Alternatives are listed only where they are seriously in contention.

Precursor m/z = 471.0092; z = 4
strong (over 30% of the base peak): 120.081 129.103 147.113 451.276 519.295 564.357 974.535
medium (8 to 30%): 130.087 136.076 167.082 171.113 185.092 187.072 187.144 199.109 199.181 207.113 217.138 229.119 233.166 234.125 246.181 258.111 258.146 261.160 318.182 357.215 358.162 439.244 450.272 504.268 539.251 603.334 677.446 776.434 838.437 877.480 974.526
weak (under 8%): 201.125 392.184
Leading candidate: FLYDIGVVPTKEPFQK (fairly high, 90%)
PTMs: none
Monoisotopic mass: 1880.0084 Da
Precursor mass error: -0.4 ppm
Protein match: Leucine--tRNA ligase (leuS, P36430)
Residues: 547-562
Taxon: Bacillus subtilis
Measured neutral mass: 1880.008 Da
Assignments: 120.081: imm. F; 129.103: y1-H2O; 130.087: y1-NH3; 136.076: imm. Y; 147.113: y1; 171.113: int. IG; 199.109: int. PT; 201.125: int. DI-CO; 229.119: int. DI; 233.166: a2; 258.146: y2-NH3; 261.160: b2; 392.184: int. LYD; 439.244: y7++; 519.295: y4; 539.251: b4; 776.434: y6; 877.480: y7; 974.535: y8

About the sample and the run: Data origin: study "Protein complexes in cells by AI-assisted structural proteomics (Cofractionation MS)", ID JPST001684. Sample: Bacillus subtilis subsp. subtilis str. 168. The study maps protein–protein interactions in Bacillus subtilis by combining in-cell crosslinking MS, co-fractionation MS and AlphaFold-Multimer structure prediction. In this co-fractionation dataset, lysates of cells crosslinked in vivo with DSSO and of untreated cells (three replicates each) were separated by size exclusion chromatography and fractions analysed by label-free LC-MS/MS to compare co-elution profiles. Sample conditions: strain: 168. Peptides were generated by digestion with trypsin. MS instrument: Q Exactive.